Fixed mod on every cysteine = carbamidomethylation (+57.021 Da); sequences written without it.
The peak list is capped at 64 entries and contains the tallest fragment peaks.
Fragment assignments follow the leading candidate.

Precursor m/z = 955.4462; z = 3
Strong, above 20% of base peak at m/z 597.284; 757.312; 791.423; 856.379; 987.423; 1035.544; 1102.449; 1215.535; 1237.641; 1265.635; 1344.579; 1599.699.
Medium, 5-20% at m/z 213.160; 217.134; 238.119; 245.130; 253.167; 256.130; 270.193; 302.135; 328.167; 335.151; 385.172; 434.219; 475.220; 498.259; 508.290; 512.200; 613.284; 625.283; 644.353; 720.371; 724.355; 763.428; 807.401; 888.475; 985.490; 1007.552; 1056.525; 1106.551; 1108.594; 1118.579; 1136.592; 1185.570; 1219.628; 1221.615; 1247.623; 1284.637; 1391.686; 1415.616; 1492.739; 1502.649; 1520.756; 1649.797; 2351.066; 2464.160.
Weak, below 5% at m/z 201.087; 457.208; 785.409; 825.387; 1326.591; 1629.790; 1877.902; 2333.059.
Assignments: 1265.64 b10 | 1102.45 y8 | 1599.70 y13 | 791.42 b6 | 757.31 y5 | 1215.54 y9 | 856.38 y6 | 987.42 y7 | 1344.58 y10 | 1237.64 a10 | 597.28 y4 | 1035.54 b8 | 385.17 int(EPSA) | 763.43 a6 | 1136.59 b9 | 1415.62 y11 | 1502.65 y12 | 1118.58 b9-18 | 644.35 b5 | 613.28 int(PSAELD) | 335.15 y2 | 1247.62 b10-18 | 253.17 b2-17 | 1649.80 b14 | 434.22 y3 | 1007.55 a8 | 475.22 int(PFTE) | 1108.59 a9 | 245.13 int(FP) | 238.12 int(PSA-18) | 270.19 b2 | 217.13 int(FP-28) | 1520.76 b13 | 888.48 b7 | 256.13 int(PSA) | 498.26 int(PSAEL) | 201.09 int(AE) | 1877.90 b16
Top candidate: LRPNYFPFTEPSAELDMVCYVCR, almost certain
Theoretical neutral mass: 2863.3132 Da | Matched intensity: 81% | Protein: Phenylalanine--tRNA ligase alpha subunit (pheS, A0ABY3ZAG5) | Residues: 269-291 | Species: Streptomyces rimosus

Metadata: The sample material stems from Streptomyces rimosus subsp. rimosus. Protease for the digest: trypsin. Source instrument: Q Exactive HF. Fragment m/z values are singly charged equivalents where a charge could be assigned, and as recorded otherwise.